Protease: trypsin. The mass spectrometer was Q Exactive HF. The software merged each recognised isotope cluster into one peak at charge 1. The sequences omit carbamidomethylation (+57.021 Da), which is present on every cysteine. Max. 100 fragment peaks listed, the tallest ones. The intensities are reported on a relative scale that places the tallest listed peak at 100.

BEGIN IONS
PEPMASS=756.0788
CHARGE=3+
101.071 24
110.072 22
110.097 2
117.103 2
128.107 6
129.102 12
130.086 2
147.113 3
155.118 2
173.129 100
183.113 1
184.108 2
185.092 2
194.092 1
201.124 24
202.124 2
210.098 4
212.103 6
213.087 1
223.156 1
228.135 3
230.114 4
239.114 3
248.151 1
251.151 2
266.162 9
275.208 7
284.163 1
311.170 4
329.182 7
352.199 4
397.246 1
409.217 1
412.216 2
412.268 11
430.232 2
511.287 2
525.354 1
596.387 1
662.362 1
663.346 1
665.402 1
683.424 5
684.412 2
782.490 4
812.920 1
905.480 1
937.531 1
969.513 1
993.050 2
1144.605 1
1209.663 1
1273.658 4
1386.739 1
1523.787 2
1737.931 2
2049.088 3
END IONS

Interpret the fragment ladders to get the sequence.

A neutral mass of 2265.215 Da follows from the precursor at m/z 756.0788 with charge 3+.

Here is the y series, read from the C-terminus and starting from water plus a proton (19.018):
y1 147.113: +128.095 = K
y2 275.208: +128.095 = K
y3 412.268: +137.060 = H
y4 525.354: +113.086 = L/I
y5 596.387: +71.033 = A
y6 683.424: +87.037 = S
y7 782.490: +99.066 = V
y(n) 1144.605: +362.115 = a stretch of undetermined residues
y(n) 1273.658: +129.053 = E
y(n) 1386.739: +113.081 = L/I
y(n) 1523.787: +137.048 = H
y(n) 1737.931: +214.144 = possibly L/I + T
Step from the last y ion to MH+: 528.29 = a stretch of undetermined residues

b series read N-terminus first; origin at a proton (1.007):
b2 201.124: +200.117 = possibly L/I + S, or T + V
b3 329.182: +128.058 = Q
b4 430.232: +101.050 = T

b 430.232 plus y 1737.931 differs from the neutral mass plus two protons by 99.07 = V

That gives {200.117}QTV{214.144}HLE{362.115}VSALHKK; these steps do not settle the rest. Any L could be I.

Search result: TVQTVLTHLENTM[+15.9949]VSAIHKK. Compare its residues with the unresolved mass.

Gap 200.117 -> TV (200.116)
Gap 214.144 -> LT (214.132)
Gap 362.115 -> NTM[+15.9949] (362.126)
Peptide mass: 2265.215 Da (calculated).

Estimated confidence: high
Identified fragments:
101.071 → Q immonium
110.072 → H immonium
129.102 → y1-18
130.086 → y1-17
147.113 → y1
173.129 → a2
183.113 → b2-18
201.124 → b2
212.103 → internal-QT-18
223.156 → internal-HL-28
228.135 → internal-VQ
230.114 → internal-QT
239.114 → internal-TH
251.151 → internal-HL
266.162 → internal-HK
275.208 → y2
311.170 → b3-18
329.182 → b3
352.199 → internal-LTH
409.217 → internal-SAIH
412.216 → b4-18
412.268 → y3
430.232 → b4
511.287 → b5-18
525.354 → y4
596.387 → y5
665.402 → y6-18
683.424 → y6
782.490 → y7
812.920 → y14^2
1144.605 → y10
1209.663 → y11-64
1273.658 → y11
1386.739 → y12
1523.787 → y13
1737.931 → y15
2049.088 → y18-17